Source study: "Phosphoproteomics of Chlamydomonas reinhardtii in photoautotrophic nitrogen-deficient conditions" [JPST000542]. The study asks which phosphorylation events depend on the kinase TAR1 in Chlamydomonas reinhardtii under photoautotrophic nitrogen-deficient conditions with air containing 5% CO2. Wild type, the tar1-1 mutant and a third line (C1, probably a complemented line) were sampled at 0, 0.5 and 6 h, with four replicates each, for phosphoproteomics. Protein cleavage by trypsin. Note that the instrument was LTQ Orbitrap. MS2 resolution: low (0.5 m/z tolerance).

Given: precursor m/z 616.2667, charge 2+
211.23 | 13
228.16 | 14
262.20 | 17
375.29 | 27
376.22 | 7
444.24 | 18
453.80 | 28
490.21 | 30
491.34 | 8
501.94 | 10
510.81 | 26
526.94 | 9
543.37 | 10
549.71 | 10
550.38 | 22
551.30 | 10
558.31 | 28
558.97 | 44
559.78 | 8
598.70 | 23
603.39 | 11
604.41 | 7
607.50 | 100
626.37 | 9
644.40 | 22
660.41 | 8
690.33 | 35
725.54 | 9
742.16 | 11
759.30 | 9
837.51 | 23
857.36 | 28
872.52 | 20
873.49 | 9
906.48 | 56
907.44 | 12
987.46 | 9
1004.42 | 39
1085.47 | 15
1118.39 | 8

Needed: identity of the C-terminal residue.
Lysine [K].

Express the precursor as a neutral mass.
That works out to 1230.519 Da: (m/z − 1.00728) × 2.

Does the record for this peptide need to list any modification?
Yes. Modification(s): phosphorylation on S3 and oxidation on M4.

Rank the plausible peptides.
1. LNS(ph)M(ox)SLDLDK, 0.98

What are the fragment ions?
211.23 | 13 b2-NH3
228.16 | 14 b2
262.20 | 17 y2
375.29 | 27 y3
376.22 | 7 y3 iso1
444.24 | 18 b4-H3PO4
453.80 | 28 y8-H3PO4^2
490.21 | 30 y4
491.34 | 8 y4 iso1
501.94 | 10 ?
510.81 | 26 y9-H3PO4^2
526.94 | 9 ?
543.37 | 10 ?
549.71 | 10 ?
550.38 | 22 ?
551.30 | 10 ?
558.31 | 28 ?
558.97 | 44 ?
559.78 | 8 ?
598.70 | 23 ?
603.39 | 11 y5
604.41 | 7 ?
607.50 | 100 precursor-H2O^2
626.37 | 9 ?
644.40 | 22 b6-H3PO4
660.41 | 8 ?
690.33 | 35 y6
725.54 | 9 ?
742.16 | 11 ?
759.30 | 9 b7-H3PO4
837.51 | 23 y7
857.36 | 28 b7
872.52 | 20 b8-H3PO4
873.49 | 9 b8-H3PO4 iso1
906.48 | 56 y8-H3PO4
907.44 | 12 y8-H3PO4 iso1
987.46 | 9 b9-H3PO4 or y8-NH3
1004.42 | 39 y8
1085.47 | 15 b9
1118.39 | 8 y9